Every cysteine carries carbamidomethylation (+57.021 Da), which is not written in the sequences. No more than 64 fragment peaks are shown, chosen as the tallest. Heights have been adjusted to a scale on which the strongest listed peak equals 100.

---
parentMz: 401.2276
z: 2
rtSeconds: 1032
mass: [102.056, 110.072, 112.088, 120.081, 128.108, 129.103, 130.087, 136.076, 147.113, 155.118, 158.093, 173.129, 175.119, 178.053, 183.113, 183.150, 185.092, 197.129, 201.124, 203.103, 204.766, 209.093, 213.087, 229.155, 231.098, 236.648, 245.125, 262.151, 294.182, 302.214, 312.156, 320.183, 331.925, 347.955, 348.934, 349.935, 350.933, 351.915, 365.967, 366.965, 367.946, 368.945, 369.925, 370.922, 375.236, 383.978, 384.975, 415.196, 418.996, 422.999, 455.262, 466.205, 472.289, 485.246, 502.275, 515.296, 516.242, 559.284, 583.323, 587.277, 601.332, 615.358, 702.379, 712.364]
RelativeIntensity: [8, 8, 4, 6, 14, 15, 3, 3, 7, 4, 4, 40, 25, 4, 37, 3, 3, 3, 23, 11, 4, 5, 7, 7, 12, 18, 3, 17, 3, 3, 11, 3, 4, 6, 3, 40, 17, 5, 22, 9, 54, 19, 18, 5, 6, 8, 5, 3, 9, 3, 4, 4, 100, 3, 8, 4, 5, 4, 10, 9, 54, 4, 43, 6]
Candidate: VTEPISR - firm, 99%
Mods: none
Monoisotopic mass: 800.4392 Da
Share of listed intensity explained: 54%
Bond coverage: 6 of 6
Neutral mass: 800.441 Da
Residues whose order the peaks leave open: none
Peak assignments:
102.056	imm E
112.088	imm R-NH3
158.093	y1-NH3
173.129	a2
175.119	y1
183.113	b2-H2O
201.124	b2
203.103	internal TE-CO
213.087	internal TE-H2O
231.098	internal TE
236.648	y4^2
245.125	y2-NH3
262.151	y2
312.156	b3-H2O
375.236	y3
455.262	y4-NH3
472.289	y4
583.323	y5-H2O
601.332	y5
702.379	y6

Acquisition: Taxonomy: Homo sapiens. Sample conditions: strain: NB4; material: cells; extract: neutravidin pulldown of biotinylated proteins; method: BioID, label-free DDA, Q Exactive HF-X. The protease here was trypsin. Fragmentation was done with HCD.